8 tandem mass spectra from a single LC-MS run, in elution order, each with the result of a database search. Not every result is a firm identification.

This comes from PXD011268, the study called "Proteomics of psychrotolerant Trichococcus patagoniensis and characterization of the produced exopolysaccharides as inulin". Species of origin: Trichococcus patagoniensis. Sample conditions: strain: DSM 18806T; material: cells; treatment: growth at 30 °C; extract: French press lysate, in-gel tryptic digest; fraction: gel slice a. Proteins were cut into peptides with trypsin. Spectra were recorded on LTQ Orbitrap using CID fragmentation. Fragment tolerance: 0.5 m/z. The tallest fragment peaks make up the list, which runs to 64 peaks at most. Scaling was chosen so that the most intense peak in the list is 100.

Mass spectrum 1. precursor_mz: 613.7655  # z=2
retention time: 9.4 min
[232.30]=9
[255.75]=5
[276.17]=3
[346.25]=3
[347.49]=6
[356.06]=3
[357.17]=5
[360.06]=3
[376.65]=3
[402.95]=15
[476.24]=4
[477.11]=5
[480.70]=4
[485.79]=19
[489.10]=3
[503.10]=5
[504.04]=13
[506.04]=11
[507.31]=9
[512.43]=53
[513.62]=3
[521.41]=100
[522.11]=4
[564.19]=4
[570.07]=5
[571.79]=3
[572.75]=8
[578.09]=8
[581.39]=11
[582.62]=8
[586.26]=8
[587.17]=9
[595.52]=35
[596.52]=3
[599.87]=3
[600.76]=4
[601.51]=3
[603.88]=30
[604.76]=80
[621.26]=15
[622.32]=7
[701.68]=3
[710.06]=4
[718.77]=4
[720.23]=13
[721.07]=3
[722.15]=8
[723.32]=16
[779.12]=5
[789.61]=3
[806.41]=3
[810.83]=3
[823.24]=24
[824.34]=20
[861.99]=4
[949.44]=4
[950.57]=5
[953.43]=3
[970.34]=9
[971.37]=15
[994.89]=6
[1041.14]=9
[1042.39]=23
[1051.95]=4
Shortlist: {"AIAM[+15.9949]TTDC[+57.0215]N[+0.9840]GR": 0.95}
Matched intensity: 42%
Cleavages seen: 5 of 10
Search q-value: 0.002
Taxon: Trichococcus patagoniensis
Measured neutral mass: 1225.516 Da
Peak annotations:
m/z 232.30: y2
m/z 476.24: a5
m/z 504.04: b5
m/z 507.31: y4
m/z 521.41: y9++
m/z 587.17: b6-H2O
m/z 604.76: prec-H2O++
m/z 720.23: b7
m/z 721.07: b7 isotope
m/z 723.32: y6
m/z 806.41: y7-H2O
m/z 953.43: y8-H2O
m/z 971.37: y8
m/z 1042.39: y9

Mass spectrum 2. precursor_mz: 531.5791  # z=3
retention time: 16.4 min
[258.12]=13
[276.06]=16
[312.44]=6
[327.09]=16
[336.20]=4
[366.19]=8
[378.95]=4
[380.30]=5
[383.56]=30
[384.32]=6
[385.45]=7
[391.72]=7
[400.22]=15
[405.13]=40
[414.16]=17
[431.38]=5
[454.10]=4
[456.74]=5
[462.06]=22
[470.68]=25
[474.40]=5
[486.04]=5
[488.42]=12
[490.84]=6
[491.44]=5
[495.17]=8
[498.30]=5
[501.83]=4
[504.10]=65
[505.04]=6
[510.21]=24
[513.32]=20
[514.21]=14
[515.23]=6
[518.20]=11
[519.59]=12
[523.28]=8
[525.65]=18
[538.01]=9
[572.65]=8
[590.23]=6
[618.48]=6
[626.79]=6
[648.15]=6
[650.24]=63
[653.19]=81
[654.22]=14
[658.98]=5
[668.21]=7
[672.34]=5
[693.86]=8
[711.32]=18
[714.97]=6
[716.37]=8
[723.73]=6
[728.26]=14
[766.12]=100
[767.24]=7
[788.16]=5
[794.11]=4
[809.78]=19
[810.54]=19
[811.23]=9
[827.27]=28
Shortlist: {"QEREAGGVLDM[+15.9949]DT[+27.9949]K": 0.90}
Matched intensity: 49%
Cleavages seen: 7 of 13
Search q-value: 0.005
Taxon: Trichococcus patagoniensis
Measured neutral mass: 1591.715 Da
Peak annotations:
m/z 258.12: b2 or y2-H2O
m/z 276.06: y2
m/z 327.09: y5++ or b6-H2O++
m/z 383.56: y6++
m/z 405.13: b8-H2O++
m/z 414.16: b3 or b8++
m/z 470.68: b9++
m/z 538.01: y4
m/z 590.23: y11++
m/z 650.24: b12-H2O++
m/z 653.19: y5
m/z 668.21: y12++
m/z 728.26: b7
m/z 766.12: y6
m/z 767.24: y6 isotope
m/z 827.27: b8

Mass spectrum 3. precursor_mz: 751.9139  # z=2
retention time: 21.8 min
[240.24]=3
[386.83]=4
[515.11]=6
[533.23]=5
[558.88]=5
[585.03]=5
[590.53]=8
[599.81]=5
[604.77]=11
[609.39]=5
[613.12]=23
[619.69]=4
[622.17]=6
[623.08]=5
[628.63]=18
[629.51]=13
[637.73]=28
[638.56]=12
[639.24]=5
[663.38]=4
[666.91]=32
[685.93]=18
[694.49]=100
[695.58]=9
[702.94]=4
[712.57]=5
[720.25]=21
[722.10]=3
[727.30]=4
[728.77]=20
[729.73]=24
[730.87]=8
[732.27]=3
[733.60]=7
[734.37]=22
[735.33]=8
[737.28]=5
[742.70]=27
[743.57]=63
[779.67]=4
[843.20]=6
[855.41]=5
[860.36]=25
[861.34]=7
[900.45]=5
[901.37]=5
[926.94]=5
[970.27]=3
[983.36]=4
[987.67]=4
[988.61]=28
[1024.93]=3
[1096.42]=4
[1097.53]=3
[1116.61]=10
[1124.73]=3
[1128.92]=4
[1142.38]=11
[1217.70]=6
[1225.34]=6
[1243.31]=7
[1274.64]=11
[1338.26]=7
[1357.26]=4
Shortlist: {"DLGTQKEQTIT[+27.9949]IK": 0.50, "DLGTQKEQT[+27.9949]ITIK": 0.40, "anything else": 0.10}
Localization is not certain.
Taxon: Trichococcus patagoniensis
Measured neutral mass: 1501.813 Da
Peak annotations (first sequence):
m/z 515.11: b5
m/z 558.88: y9++
m/z 609.39: y10++
m/z 637.73: y11++
m/z 694.49: y12++
m/z 742.70: prec-H2O++
m/z 860.36: y7
m/z 861.34: y7 isotope
m/z 900.45: b8
m/z 983.36: b9-H2O
m/z 988.61: y8
m/z 1096.42: b10-H2O
m/z 1116.61: y9
m/z 1217.70: y10
m/z 1274.64: y11

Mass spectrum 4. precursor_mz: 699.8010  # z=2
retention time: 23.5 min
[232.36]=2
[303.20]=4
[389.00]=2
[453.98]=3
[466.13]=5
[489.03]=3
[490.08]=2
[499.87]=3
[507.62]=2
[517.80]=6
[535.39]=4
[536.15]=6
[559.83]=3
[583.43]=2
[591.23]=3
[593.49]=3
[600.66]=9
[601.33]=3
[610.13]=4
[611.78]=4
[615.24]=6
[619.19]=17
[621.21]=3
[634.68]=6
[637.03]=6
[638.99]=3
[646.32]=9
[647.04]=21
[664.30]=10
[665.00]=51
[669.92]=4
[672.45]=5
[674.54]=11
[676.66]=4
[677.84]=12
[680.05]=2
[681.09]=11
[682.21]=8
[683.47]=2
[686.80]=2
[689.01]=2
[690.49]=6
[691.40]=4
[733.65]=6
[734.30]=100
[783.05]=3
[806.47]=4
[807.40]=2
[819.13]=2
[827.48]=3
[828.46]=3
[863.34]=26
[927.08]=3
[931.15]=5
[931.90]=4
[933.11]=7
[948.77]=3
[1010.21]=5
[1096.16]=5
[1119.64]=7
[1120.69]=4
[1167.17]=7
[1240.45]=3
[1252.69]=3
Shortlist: {"SAS[+27.9949]DFEPGNYAGR": 0.80, "S[+27.9949]ASDFEPGNYAGR": 0.10, "anything else": 0.10}
Localization is not certain.
Taxon: Trichococcus patagoniensis
Measured neutral mass: 1397.587 Da
Peak annotations (first sequence):
m/z 389.00: b4
m/z 466.13: y4
m/z 536.15: b5
m/z 619.19: y6-H2O
m/z 647.04: b6-H2O
m/z 665.00: b6
m/z 734.30: y7
m/z 819.13: b8
m/z 863.34: y8
m/z 933.11: b9
m/z 1010.21: y9
m/z 1096.16: b10
m/z 1167.17: b11
m/z 1240.45: y11

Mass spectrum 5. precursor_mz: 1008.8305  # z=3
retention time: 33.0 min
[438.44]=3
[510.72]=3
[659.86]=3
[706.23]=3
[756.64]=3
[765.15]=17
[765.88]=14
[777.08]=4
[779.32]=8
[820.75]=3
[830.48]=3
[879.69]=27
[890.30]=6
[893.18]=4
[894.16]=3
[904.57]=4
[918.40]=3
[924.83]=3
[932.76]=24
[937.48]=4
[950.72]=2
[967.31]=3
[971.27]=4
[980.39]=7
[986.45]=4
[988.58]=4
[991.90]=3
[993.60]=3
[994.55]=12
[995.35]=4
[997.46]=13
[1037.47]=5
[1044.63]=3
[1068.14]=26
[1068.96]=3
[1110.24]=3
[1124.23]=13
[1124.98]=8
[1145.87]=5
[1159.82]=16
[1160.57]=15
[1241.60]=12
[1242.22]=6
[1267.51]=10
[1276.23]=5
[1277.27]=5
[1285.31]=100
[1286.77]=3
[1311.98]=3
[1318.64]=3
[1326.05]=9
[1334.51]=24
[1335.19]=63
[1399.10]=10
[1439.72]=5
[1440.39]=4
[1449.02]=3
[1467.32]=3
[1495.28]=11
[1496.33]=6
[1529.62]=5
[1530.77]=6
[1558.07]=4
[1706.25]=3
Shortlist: {"NNKVSYAIFS[+27.9949]DVEPNPTTDTVNRGTEK": 0.85, "anything else": 0.15}
Matched intensity: 56%
Cleavages seen: 12 of 26
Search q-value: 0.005
Taxon: Trichococcus patagoniensis
Measured neutral mass: 3023.470 Da
Peak annotations:
m/z 659.86: y12++
m/z 706.23: b6
m/z 765.15: y14++
m/z 777.08: b7
m/z 879.69: y16++
m/z 890.30: b8
m/z 932.76: y25+++
m/z 994.55: y18++ or b18-H2O++
m/z 1037.47: b9
m/z 1068.14: y19++
m/z 1124.23: y20++
m/z 1159.82: y21++
m/z 1241.60: y22++
m/z 1267.51: b11
m/z 1285.31: y23++
m/z 1318.64: y12
m/z 1326.05: y24-NH3++ or y24-H2O++
m/z 1334.51: y24++
m/z 1399.10: y25++
m/z 1439.72: b26++
m/z 1529.62: y14

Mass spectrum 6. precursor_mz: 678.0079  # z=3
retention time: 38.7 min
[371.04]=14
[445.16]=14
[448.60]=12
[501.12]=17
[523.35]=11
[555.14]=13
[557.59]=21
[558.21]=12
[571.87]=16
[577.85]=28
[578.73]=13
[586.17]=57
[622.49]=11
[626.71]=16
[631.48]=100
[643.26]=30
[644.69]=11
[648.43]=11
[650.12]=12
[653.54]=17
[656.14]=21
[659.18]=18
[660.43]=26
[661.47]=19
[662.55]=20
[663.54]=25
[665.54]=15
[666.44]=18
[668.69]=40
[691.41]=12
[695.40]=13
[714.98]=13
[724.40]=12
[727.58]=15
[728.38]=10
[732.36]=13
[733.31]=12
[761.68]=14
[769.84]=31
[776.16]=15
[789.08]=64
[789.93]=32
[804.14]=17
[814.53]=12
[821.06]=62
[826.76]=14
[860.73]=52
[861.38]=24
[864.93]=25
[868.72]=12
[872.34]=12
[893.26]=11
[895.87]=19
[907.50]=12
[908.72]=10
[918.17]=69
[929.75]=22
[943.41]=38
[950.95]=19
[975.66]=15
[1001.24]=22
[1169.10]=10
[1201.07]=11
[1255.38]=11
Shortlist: {"DFKPDTIIAIGGGS[+27.9949]PMDAAK": 0.55, "anything else": 0.45}
Measured neutral mass: 2031.002 Da
Peak annotations:
m/z 501.12: b9++
m/z 557.59: b10++
m/z 586.17: b11++
m/z 643.26: b13++
m/z 804.14: y8
m/z 821.06: y17++
m/z 861.38: y9
m/z 872.34: b17++
m/z 918.17: y10
m/z 943.41: b19++
m/z 1001.24: b9

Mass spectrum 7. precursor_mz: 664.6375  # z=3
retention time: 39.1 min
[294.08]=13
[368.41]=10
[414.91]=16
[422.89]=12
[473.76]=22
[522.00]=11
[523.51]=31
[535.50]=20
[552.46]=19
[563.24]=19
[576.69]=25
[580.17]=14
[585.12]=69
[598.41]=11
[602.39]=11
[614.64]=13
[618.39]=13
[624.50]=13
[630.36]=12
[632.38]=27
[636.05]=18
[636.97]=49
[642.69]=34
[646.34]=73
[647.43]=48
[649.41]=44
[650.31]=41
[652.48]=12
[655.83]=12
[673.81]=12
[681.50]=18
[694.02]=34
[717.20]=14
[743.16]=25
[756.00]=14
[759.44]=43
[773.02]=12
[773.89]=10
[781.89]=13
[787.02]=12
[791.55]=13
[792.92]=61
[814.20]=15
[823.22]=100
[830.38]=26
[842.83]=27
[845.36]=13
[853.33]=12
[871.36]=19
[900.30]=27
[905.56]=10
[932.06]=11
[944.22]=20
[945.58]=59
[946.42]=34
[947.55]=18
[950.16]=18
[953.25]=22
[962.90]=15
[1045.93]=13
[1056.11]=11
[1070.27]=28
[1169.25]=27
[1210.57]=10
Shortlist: {"AGAPADC[+57.0215]IQWVEGVS[+27.9949]M[+15.9949]EK": 0.35, "anything else": 0.65}
Measured neutral mass: 1990.891 Da
Peak annotations:
m/z 422.89: y3
m/z 535.50: b10++
m/z 585.12: b11++
m/z 636.97: y5
m/z 649.41: b12++
m/z 694.02: y6
m/z 756.00: b8
m/z 823.22: y7
m/z 932.06: y16++
m/z 1070.27: b10
m/z 1169.25: b11

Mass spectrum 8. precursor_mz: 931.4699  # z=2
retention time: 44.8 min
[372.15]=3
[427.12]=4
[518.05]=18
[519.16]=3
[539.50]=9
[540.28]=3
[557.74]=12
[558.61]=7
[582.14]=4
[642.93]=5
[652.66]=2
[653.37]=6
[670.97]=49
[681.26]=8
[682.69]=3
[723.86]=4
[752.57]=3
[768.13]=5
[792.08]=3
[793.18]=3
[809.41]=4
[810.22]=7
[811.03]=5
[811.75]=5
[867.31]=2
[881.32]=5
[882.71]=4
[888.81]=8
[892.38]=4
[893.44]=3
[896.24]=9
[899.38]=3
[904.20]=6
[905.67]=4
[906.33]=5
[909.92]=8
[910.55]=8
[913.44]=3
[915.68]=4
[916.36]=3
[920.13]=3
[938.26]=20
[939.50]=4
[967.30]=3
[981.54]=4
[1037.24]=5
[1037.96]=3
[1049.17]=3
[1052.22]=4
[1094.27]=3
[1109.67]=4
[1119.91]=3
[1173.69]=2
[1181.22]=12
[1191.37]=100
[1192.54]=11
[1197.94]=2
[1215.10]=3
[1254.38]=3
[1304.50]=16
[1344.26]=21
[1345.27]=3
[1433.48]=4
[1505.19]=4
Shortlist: {"MLIAELPGVGAEYPMS[+27.9949]R": 0.85, "anything else": 0.15}
Matched intensity: 61%
Cleavages seen: 10 of 16
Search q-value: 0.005
Taxon: Trichococcus patagoniensis
Measured neutral mass: 1860.925 Da
Peak annotations:
m/z 518.05: y4
m/z 670.97: b6
m/z 681.26: y5
m/z 810.22: y6
m/z 881.32: y7
m/z 896.24: a9
m/z 906.33: b9-H2O
m/z 938.26: y8
m/z 981.54: b10
m/z 1037.24: y9
m/z 1094.27: y10
m/z 1181.22: b12
m/z 1191.37: y11
m/z 1192.54: y11 isotope
m/z 1304.50: y12
m/z 1344.26: b13
m/z 1345.27: b13 isotope
m/z 1433.48: y13